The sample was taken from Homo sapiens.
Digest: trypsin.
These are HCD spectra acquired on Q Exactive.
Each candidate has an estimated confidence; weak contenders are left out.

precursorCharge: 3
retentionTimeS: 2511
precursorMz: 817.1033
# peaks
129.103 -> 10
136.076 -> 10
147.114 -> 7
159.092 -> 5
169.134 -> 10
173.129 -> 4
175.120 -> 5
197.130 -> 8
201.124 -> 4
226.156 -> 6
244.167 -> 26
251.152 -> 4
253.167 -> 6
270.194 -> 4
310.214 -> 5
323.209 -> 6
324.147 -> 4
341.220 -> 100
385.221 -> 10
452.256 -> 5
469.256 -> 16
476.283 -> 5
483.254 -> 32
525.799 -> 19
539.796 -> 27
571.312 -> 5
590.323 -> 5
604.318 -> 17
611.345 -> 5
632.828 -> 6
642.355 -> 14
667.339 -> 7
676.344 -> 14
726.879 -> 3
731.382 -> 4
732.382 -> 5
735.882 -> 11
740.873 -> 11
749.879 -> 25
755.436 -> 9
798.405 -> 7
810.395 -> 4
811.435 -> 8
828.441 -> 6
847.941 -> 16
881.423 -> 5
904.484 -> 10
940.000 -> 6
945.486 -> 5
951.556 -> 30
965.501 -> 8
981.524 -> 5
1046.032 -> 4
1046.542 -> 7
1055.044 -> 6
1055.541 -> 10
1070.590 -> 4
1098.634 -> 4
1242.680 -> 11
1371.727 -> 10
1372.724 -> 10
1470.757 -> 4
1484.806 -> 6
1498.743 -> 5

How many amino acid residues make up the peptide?
Residues: 21.

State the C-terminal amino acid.
Residue: lysine (K).

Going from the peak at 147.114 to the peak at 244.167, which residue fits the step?
The peaks are 97.053 apart, matching proline (P) with residue mass 97.053.

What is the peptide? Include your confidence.
LRDKQ[+0.9840]WHLEGSFPVLATEPPK (90%)

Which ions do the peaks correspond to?
341.220,y3
483.254,b7²⁺
951.556,y9
539.796,b8²⁺
244.167,y2
749.879,b12²⁺
604.318,b9²⁺
847.941,b14²⁺
642.355,b5
676.344,b11²⁺
740.873,b12-H2O²⁺
1242.680,y12
904.484,b15²⁺
129.103,y1-H2O
1372.724,y13+i
1055.541,b18²⁺+i
385.221,b3
1371.727,y13
169.134,internal-PV-CO
755.436,y7
811.435,y15²⁺
197.130,internal-PV
965.501,b7
667.339,b11-H2O²⁺
798.405,b13²⁺
1046.542,b18-NH3²⁺
147.114,y1
323.209,y3-H2O
940.000,b16²⁺
1055.044,b18²⁺
253.167,b2-NH3
828.441,b6
226.156,y2-H2O
632.828,b10²⁺
1484.806,y14
310.214,internal-PVL
981.524,b17-H2O²⁺
159.092,imm(W)
1498.743,b12
611.345,internal-PVLATE
452.256,y4-H2O
571.312,y5
476.283,y9²⁺
324.147,internal-WH
1046.032,b18-H2O²⁺
1470.757,a12
251.152,internal-HL
1098.634,y10
270.194,b2

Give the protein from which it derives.
Beta-crystallin B1 (CRYBB1, P53674), residues 232 to 252.

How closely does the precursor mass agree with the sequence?
The theoretical m/z is 817.1007, which gives an error of +3.2 ppm.

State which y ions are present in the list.
y1, y2, y3, y5, y7, y9, y10, y12, y13, y14 and y15.

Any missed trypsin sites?
Count: 2. Location: after R2 and K4.